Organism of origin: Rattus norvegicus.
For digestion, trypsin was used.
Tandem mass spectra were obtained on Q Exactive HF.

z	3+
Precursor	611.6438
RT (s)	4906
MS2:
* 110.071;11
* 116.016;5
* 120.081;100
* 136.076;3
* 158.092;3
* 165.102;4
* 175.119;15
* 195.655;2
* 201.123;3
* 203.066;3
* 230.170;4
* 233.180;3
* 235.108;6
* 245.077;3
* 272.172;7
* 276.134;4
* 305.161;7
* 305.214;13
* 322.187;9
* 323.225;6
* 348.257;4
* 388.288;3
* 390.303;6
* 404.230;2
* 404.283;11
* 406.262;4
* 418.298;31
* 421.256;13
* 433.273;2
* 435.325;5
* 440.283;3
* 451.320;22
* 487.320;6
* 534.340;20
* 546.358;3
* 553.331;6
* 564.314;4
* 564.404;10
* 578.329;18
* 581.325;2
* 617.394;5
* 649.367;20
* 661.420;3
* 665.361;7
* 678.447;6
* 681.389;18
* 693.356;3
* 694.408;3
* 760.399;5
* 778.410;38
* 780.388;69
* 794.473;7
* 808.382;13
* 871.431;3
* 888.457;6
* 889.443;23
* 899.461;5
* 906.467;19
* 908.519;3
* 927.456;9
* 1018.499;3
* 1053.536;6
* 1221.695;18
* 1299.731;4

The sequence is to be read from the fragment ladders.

Precursor neutral mass is 1831.910 Da (m/z 611.6438, charge state 3+).

The y series goes from the C-terminus, and its starting value is water plus a proton (19.018):
y1 175.119: +156.101 = R
y2 322.187: +147.068 = F
y3 421.256: +99.069 = V
y4 534.340: +113.084 = L/I
y5 649.367: +115.027 = D
y6 778.410: +129.043 = E
y7 906.467: +128.057 = Q
y8 1053.536: +147.069 = F
From: last y ion; to: whole peptide (MH+); difference: 779.38 = a gap, not read here

Beginning at a proton (1.007), read the b ions from the N-terminus:
b1 418.298: +417.291 = L/I with the terminal +304.21
b2 578.329: +160.031 = C(+57.02)
b3 665.361: +87.032 = S
b4 780.388: +115.027 = D
b5 927.456: +147.068 = F

Record: peptide (+304.21)-LC(+57.02)SDFQEDIVFR, matched; mass 1831.910 Da, calculated. Note that the steps do not separate L from I.

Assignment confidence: 99%
Marked peaks: 175.119 (y1), 322.187 (y2), 421.256 (y3), 534.340 (y4), 649.367 (y5), 778.410 (y6), 906.467 (y7), 1053.536 (y8), 418.298 (b1), 578.329 (b2), 665.361 (b3), 780.388 (b4), 927.456 (b5), 158.092 (y1-NH3), 305.161 (y2-NH3), 404.230 (y3-NH3), 760.399 (y6-H2O), 888.457 (y7-H2O), 889.443 (y7-NH3), 390.303 (a1), 899.461 (a5), 203.066 (SD internal), 245.077 (ED internal), 276.134 (FQ internal), 120.081 (immonium F), 305.214 (tag ion)
Likely interfering peptide: (+304.21)-TFQINTFNLK(+304.21) [z=3] - 451.320 (y1), 553.331 (b2), 564.404 (y2), 678.447 (y3), 681.389 (b3), 794.473 (b4), 908.519 (b5)